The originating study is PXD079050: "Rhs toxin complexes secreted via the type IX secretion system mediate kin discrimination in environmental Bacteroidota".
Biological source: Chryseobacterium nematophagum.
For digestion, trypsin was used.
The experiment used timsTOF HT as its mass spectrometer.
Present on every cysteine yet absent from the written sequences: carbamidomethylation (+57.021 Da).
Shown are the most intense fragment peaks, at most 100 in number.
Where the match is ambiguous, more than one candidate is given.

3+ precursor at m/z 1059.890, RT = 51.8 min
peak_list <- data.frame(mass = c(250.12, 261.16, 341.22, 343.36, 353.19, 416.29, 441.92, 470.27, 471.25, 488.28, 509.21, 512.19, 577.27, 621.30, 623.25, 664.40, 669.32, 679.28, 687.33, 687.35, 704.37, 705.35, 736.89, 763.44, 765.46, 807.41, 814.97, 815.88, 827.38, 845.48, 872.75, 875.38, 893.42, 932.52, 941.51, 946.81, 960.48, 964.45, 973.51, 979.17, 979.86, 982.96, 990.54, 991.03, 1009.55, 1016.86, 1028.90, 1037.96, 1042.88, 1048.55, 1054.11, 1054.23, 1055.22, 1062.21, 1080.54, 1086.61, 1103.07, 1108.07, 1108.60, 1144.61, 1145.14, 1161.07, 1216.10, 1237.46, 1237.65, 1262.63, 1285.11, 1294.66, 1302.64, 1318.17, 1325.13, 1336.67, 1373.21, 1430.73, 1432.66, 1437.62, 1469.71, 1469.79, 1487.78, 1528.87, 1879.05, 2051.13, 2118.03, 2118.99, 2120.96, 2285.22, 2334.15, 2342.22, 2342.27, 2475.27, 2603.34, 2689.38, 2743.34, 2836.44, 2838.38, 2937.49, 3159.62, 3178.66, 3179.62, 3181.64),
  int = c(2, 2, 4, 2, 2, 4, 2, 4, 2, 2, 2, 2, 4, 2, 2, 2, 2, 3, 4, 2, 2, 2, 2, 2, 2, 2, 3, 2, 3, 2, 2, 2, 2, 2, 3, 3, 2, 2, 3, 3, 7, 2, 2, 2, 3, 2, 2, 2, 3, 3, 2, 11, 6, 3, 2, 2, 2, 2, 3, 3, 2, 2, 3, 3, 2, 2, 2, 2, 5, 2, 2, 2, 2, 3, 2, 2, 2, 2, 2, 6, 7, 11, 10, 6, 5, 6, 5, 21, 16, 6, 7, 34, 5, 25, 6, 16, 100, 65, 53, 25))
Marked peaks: b3 (341.22), y4 (416.29), b4-18 (470.27), b4 (488.28), y12^2 (664.40), b6-17 (687.33), b6 (704.37), b15-18^2 (815.88), y27^3 (979.17), y18^2 (990.54), y28^3 (1016.86), y10 (1086.61), y25-17^2 (1336.67), y14 (1528.87), y17 (1879.05), y19 (2051.13), y21 (2285.22), y22 (2342.22), y25 (2689.38), b25-18 (2743.34), y26 (2836.44)
Top candidate: QLVFSEMGAYATHNVSNIKLENNSIIVGK picked at isotope +1 (weak); Q(deam)LVFSEMGAYATHNVSNIKLENNSIIVGK (very weak)
A deamidated peptide is hard to tell from a heavier isotope of the unmodified one.
Precursor neutral mass: 3176.648 Da (M+1 peak)